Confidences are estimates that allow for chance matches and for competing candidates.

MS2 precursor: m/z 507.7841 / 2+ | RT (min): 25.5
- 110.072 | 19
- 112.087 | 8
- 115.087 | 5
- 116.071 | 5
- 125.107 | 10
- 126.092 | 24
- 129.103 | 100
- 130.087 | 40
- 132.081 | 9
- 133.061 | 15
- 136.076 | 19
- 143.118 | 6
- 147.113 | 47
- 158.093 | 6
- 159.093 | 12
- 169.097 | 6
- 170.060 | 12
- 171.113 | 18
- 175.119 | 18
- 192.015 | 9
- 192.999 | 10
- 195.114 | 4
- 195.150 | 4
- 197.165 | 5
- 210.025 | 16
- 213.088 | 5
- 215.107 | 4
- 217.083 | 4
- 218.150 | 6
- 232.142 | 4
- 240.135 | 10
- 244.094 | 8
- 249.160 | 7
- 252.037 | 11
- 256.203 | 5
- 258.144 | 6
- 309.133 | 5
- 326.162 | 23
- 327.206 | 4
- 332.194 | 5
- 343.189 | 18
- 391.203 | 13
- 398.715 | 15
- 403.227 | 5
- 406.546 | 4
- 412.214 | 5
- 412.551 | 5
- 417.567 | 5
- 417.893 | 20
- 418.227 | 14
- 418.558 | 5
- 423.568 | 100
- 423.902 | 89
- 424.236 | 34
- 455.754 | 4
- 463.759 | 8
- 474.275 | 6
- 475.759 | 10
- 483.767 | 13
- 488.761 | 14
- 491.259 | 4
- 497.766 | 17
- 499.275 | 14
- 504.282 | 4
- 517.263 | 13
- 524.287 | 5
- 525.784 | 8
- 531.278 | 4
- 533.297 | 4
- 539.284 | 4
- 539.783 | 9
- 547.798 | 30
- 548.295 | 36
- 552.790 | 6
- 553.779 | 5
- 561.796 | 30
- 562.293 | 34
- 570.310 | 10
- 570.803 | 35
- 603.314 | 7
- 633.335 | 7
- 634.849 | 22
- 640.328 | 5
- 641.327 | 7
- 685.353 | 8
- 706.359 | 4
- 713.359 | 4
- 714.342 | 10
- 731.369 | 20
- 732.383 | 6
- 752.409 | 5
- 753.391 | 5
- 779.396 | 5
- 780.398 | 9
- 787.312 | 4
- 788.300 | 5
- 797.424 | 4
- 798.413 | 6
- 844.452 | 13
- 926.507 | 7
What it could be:
1. (+42.01)-KIQEAANAK - 0.85
2. something else - 0.15
Elemental formula: C43H75N13O15 | Calculated monoisotopic mass: 1013.5506 Da | Matched intensity: 23% | Cleavages seen: 7 of 8 | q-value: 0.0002 | Order not shown by the fragments: E4-A5
Marked peaks: 129.103 (y1-H2O); 130.087 (y1-NH3); 143.118 (a1); 147.113 (y1); 171.113 (b1); 218.150 (y2); 256.203 (a2); 332.194 (y3); 403.227 (y4); 499.275 (prec-NH3^2); 603.314 (y6); 713.359 (y7-H2O); 714.342 (y7-NH3); 731.369 (y7); 780.398 (b7-NH3); 797.424 (b7); 844.452 (y8)

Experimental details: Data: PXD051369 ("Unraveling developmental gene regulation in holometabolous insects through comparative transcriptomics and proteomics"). The sample was taken from Bombyx mori. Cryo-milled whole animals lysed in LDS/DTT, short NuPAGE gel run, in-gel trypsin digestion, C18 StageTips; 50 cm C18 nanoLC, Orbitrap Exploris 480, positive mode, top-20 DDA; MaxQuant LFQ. Experimental condition: material: whole animal; time: pupa, day 3 post-pupation; stage: pupa. Digest: trypsin. For these measurements the instrument was Orbitrap Exploris 480 and fragmentation was done by HCD.